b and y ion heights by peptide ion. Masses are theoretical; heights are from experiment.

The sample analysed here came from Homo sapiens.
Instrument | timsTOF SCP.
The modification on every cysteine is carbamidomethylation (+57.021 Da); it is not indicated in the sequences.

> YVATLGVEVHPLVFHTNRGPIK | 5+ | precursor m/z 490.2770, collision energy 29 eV
263.139 / 0.33 b2, 461.764 / 1.00 y8(2+), 548.308 / 0.42 b5, 605.329 / 0.35 b6, 684.415 / 0.44 y6,
689.890 / 0.56 b13(2+), 689.901 / 0.42 y12(2+), 758.431 / 0.71 y13(2+), 785.463 / 0.20 y7, 922.522 / 0.42 y8,
950.531 / 0.44 y17(2+), 1069.590 / 0.35 y9

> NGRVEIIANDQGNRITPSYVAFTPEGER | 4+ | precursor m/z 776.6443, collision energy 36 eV
344.667 / 0.97 y6(2+), 361.183 / 0.58 y3, 490.226 / 0.73 y4, 556.284 / 0.59 b5, 584.785 / 0.40 y10(2+),
587.278 / 0.92 y5, 669.368 / 0.86 b6, 676.828 / 0.70 y12(2+), 688.326 / 0.55 y6, 691.345 / 0.07 b13(2+),
769.395 / 0.60 b14(2+), 782.452 / 0.70 b7, 825.937 / 0.66 b15(2+), 835.394 / 1.00 y7, 853.489 / 0.16 b8,
876.461 / 0.62 b16(2+), 906.432 / 0.64 y8, 947.476 / 0.60 y17(2+), 967.532 / 0.21 b9, 968.503 / 0.68 b18(2+),
1005.500 / 0.59 y9, 1050.035 / 0.65 b19(2+), 1082.559 / 0.81 b10, 1099.569 / 0.16 b20(2+), 1135.088 / 0.75 b21(2+),
1168.563 / 0.56 y10, 1210.617 / 0.72 b11

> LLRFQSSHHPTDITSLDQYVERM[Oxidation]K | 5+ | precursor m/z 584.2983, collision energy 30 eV
227.175 / 0.96 b2, 450.249 / 0.72 y3, 485.245 / 0.88 y7(2+), 485.267 / 0.89 b8(2+), 553.796 / 1.00 b9(2+),
579.292 / 0.87 y4, 599.300 / 0.69 y9(2+), 602.323 / 0.98 b10(2+), 678.360 / 0.43 y5, 693.340 / 0.51 y11(2+),
710.360 / 0.83 b12(2+), 807.396 / 0.56 y13(2+), 832.468 / 0.64 b7, 841.424 / 0.39 y6, 857.919 / 0.74 y14(2+),
860.942 / 0.78 b15(2+), 906.446 / 0.86 y15(2+), 969.526 / 0.48 b8

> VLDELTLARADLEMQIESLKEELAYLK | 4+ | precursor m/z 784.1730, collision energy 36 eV
328.187 / 0.73 b3, 423.260 / 0.27 y3, 457.229 / 0.67 b4, 494.297 / 0.40 y4, 570.313 / 0.33 b5,
597.342 / 0.06 y10(2+), 607.381 / 0.47 y5, 661.864 / 0.37 y11(2+), 718.406 / 0.65 y12(2+), 736.424 / 0.43 y6,
784.445 / 1.00 b7, 855.482 / 0.51 b8, 912.477 / 0.48 y15(2+), 993.562 / 0.27 y8, 1322.720 / 0.42 y11

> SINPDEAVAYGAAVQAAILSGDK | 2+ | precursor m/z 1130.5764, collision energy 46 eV
315.166 / 0.91 b3, 406.193 / 0.89 y4, 519.277 / 0.93 y5, 527.246 / 0.08 b5, 632.361 / 0.38 y6,
656.289 / 0.92 b6, 703.398 / 0.91 y7, 727.326 / 0.83 b7, 774.436 / 0.45 y8, 826.394 / 1.00 b8,
897.431 / 0.36 b9, 902.494 / 0.07 y9, 1001.563 / 0.38 y10, 1060.495 / 0.28 b10, 1072.600 / 0.62 y11,
1117.516 / 0.72 b11, 1200.658 / 0.32 y13, 1259.590 / 0.30 b13, 1363.722 / 0.65 y14, 1434.759 / 0.42 y15,
1533.827 / 0.31 y16